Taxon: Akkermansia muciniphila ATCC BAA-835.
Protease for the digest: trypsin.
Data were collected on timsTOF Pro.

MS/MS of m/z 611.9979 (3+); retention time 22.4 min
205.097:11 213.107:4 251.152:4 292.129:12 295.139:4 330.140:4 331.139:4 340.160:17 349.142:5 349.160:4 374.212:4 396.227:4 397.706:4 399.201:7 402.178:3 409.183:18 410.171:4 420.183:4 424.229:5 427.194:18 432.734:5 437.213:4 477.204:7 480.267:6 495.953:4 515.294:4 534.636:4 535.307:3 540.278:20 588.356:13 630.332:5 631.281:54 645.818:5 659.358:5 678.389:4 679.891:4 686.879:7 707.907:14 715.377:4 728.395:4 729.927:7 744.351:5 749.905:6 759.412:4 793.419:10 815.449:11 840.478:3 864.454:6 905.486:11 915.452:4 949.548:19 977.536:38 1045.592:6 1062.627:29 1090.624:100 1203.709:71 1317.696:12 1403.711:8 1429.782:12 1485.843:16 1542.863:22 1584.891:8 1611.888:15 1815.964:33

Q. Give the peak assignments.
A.
mz,ion
205.097,y1
251.152,b2
292.129,y2
331.139,y3-18
340.160,int. PGGAG
402.178,y4-18
420.183,y4
427.194,int. PGGAGS
432.734,b8^2
437.213,b4
477.204,y5
480.267,b9-18^2
631.281,y7
678.389,b6
707.907,b14^2
793.419,b7
815.449,b17^2
864.454,b8
949.548,a9
977.536,b9
1062.627,a10
1090.624,b10
1203.709,b11
1485.843,b15
1542.863,b16
1611.888,b17-18

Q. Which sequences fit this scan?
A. LHADKLDALILPGGAGSW (high)

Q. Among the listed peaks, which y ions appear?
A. y1, y2, y4, y5 and y7.